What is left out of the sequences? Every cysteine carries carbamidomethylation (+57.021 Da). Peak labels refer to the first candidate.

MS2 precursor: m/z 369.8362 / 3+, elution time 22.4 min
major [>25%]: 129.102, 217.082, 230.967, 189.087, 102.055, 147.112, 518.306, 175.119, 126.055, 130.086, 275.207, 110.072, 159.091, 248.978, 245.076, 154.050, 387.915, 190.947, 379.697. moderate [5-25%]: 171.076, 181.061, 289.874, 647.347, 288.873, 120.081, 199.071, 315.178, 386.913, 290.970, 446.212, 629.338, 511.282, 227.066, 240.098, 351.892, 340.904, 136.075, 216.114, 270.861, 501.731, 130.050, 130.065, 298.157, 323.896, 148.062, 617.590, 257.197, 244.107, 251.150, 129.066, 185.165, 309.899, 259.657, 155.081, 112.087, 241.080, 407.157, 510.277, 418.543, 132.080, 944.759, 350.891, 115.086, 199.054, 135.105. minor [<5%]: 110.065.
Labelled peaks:
m/z 147.112: y1
m/z 275.207: y2
m/z 518.306: y4
m/z 259.657: y4++
m/z 647.347: y5
m/z 446.212: y7++
m/z 217.082: b2
m/z 129.102: y1-H2O
m/z 130.086: y1-NH3
m/z 257.197: y2-H2O
m/z 629.338: y5-H2O
m/z 379.697: y6-H2O++
m/z 501.731: y8-H2O++
m/z 199.071: b2-H2O
m/z 189.087: a2
m/z 102.055: immonium E
m/z 159.091: immonium W
Proposed peptides:
* SEDEEGWKK, probability 99%
Modifications: none
Chemical formula: C47H70N12O19
Precursor mass error: -1.1 ppm
Explained intensity: 46%
Bonds covered: 5 of 8
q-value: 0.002
Protein match: Gem-associated protein 2 (GEMIN2, O14893)
Residues: 138-146
Precursor neutral mass: 1106.487 Da

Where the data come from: Sample organism: Homo sapiens. Experimental condition: strain: VCaP; material: prostate cancer cell line. Peptides were produced with trypsin as the protease. Spectra from Q Exactive Plus, fragmentation method HCD.